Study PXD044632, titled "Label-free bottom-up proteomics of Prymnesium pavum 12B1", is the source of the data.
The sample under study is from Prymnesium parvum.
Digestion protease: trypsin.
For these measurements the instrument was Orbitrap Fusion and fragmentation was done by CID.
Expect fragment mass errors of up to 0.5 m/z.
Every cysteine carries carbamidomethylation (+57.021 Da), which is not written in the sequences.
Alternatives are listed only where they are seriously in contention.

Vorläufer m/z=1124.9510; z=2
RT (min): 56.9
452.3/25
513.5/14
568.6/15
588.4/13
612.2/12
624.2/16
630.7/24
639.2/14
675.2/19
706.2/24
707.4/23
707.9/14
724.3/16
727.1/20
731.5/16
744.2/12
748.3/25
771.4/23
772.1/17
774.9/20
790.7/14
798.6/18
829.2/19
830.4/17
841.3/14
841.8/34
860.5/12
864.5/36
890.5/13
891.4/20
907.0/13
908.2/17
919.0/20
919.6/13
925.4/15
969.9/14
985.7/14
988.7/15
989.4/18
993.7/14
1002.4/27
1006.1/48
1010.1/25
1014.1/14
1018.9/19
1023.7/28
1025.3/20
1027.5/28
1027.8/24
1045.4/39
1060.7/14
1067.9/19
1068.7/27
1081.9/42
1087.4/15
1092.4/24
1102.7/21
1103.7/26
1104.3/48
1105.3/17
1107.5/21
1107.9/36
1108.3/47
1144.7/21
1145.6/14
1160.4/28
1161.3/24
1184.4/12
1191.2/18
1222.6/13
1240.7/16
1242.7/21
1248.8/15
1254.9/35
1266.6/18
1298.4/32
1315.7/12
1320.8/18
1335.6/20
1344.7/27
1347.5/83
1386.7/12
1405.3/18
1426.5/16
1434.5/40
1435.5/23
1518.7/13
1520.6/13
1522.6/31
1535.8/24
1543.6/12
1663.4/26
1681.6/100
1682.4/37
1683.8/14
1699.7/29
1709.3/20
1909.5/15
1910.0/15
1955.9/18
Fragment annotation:
ion	m/z
y(11)	1347.5
y(12) +S	1434.5
y(14) +CS	1681.6
y(14)(2+)	841.8
y(18)(2+)	1018.9
y(19)(2+) +V	1068.7
b(14)	1522.6
y(5)-NH3	639.2
b(5)-NH3	452.3
y(12) 13C	1435.5
y(14) 13C	1682.4
Suggested sequence: LVQGAVCSSGECCNADCSFK
P(correct): 99%
Other contenders: none
Modified residues: only the fixed ones
Bond coverage: 6 of 19
Precursor neutral mass: 2247.887 Da
Order taken from the database: Q3-V6, C7-S8, G10-N14, A15-K20